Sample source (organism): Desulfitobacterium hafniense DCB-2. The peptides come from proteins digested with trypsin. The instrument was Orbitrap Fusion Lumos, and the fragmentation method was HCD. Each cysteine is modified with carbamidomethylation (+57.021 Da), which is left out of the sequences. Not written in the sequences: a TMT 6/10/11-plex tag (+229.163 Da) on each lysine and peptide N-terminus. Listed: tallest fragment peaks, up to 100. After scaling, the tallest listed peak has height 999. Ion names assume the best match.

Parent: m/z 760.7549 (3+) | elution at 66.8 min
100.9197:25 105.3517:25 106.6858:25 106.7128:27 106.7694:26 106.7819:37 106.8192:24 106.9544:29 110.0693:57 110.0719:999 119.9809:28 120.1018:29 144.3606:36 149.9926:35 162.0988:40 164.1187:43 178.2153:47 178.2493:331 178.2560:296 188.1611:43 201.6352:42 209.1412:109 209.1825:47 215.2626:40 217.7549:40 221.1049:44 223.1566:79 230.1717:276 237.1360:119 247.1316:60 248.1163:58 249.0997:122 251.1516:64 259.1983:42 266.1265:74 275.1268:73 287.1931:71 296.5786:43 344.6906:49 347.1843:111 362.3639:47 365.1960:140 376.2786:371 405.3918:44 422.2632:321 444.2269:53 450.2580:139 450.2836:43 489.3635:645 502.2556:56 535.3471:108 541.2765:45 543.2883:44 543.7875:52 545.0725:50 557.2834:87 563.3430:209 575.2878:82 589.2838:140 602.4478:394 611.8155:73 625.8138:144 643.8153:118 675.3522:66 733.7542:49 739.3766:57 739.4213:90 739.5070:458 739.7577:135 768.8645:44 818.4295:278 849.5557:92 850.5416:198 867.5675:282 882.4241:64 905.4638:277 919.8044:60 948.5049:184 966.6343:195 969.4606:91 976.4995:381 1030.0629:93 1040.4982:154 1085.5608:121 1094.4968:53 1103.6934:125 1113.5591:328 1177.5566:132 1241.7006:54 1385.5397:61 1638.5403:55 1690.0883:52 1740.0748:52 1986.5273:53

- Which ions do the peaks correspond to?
  376.2786 y1 +K, 489.3635 y2 +L, 602.4478 y3 +I, 739.5070 y4 +H, 867.5675 y5 +Q, 966.6343 y6 +V, 1103.6934 y7 +H, 287.1931 b1 +G, 450.2580 b2 +Y, 563.3430 b3 +L, 882.4241 b6 +M[+15.9949]GD, 969.4606 b7 +S, 1040.4982 b8 +A, 1177.5566 b9 +H, 589.2838 b9++, 850.5416 y5-NH3, 818.4295 b6-CH4SO, 905.4638 b7-CH4SO, 976.4995 b8-CH4SO, 1113.5591 b9-CH4SO, 259.1983 a1, 422.2632 a2, 535.3471 a3, 739.4213 precursor-CH4SO+++, 209.1412 internal HV-CO, 223.1566 internal HI-CO, 237.1360 internal HV, 247.1316 internal HH-CO, 251.1516 internal HI, 266.1265 internal QH, 275.1268 internal HH, 365.1960 internal HVQ, 502.2556 internal HHVQ, 110.0719 immonium H, 230.1717 cleaved tag, 739.7577 precursor-CH4SO+++ isotope

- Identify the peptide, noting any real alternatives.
  GYLM[+15.9949]GDSAHHVQHILK
ID confidence: almost certain
Lower-ranked matches: none